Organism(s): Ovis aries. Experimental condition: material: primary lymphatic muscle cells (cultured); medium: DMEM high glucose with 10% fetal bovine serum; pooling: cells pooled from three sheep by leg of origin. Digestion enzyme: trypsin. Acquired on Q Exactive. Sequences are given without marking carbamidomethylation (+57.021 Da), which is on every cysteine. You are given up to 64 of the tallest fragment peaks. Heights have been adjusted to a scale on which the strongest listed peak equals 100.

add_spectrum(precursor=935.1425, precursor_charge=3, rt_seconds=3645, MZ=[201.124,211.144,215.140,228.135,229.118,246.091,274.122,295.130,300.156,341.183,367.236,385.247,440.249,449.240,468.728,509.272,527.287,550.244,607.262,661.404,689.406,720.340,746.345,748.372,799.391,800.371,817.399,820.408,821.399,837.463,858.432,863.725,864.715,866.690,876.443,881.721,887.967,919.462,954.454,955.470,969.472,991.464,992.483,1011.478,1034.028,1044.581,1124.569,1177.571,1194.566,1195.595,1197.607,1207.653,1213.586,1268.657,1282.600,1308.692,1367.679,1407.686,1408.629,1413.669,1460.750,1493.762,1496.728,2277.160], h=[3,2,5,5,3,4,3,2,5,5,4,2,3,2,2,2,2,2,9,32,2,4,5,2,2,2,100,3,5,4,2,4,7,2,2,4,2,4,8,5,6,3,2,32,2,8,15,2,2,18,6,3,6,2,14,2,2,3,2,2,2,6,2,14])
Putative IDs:
  ELGLNPDKVNTEGGAIALGHPLGASGCR	99%
Theoretical neutral mass: 2802.4083 Da; Mass error: -0.9 ppm; Share of listed intensity explained: 64%; Bond coverage: 14 of 27; Protein: Uncharacterized protein (JEQ12_018983, A0A6P7EDZ0); Residues: 334-361; Taxon: Ovis aries; Residues the ladder does not order: E1-G3, L4-N5, P6-V9, N10-E12, G14-A15, A24-R28
Annotated peaks: 817.399 -> y(8)+, 1011.478 -> y(10)+, 1195.595 -> y(12)+, 1124.569 -> y(11)+, 2277.160 -> y(23)+, 607.262 -> y(6)+, 954.454 -> y(9)+, 1493.762 -> y(16)+, 1197.607 -> b(25)-H2O++, 300.156 -> b(3)+, 215.140 -> a(2)+, 228.135 -> int LN, 341.183 -> int PDK, 720.340 -> y(7)+, 919.462 -> y(19)++, 440.249 -> int PDKV, 1407.686 -> b(14)-NH3+, 1177.571 -> y(12)-H2O+, 748.372 -> b(15)++, 800.371 -> y(8)-NH3+, 468.728 -> y(9)-H2O++, 799.391 -> y(8)-H2O+, 1034.028 -> b(21)-NH3++, 1308.692 -> y(13)+, 211.144 -> int PL, 1367.679 -> b(13)+, 527.287 -> b(5)+, 295.130 -> y(6)-H2O++, 887.967 -> b(18)-H2O++, 509.272 -> b(5)-H2O+, 550.244 -> y(5)+